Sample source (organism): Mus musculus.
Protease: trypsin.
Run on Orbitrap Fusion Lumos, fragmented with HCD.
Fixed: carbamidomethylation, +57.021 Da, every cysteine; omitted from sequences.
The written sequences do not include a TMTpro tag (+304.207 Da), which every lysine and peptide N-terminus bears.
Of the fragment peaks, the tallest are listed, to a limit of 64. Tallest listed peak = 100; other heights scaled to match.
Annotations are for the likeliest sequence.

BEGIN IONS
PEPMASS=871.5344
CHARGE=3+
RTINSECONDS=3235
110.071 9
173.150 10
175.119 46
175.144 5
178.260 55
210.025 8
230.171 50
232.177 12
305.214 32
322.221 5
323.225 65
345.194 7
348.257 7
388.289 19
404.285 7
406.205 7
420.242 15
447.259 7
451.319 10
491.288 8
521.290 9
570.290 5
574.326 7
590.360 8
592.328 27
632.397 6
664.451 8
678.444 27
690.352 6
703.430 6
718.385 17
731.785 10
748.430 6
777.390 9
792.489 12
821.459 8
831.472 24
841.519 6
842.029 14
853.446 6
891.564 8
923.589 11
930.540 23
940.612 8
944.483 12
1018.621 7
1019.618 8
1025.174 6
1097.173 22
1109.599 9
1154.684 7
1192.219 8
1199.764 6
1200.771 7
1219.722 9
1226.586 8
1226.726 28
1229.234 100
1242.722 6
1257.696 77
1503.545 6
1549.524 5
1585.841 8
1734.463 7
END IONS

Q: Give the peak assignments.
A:
* 175.119 = y1
* 574.326 = y5
* 718.385 = y7
* 831.472 = y8
* 930.540 = y9
* 1257.696 = y12
* 1097.173 = y15++
* 731.785 = y15+++
* 420.242 = b1
* 491.288 = b2
* 923.589 = b3
* 678.444 = b4++
* 792.489 = b6++
* 842.029 = b7++
* 891.564 = b8++
* 1219.722 = b15++
* 305.214 = intact tag

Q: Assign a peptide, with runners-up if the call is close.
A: DAKKPMVVLGSSALQR - 99%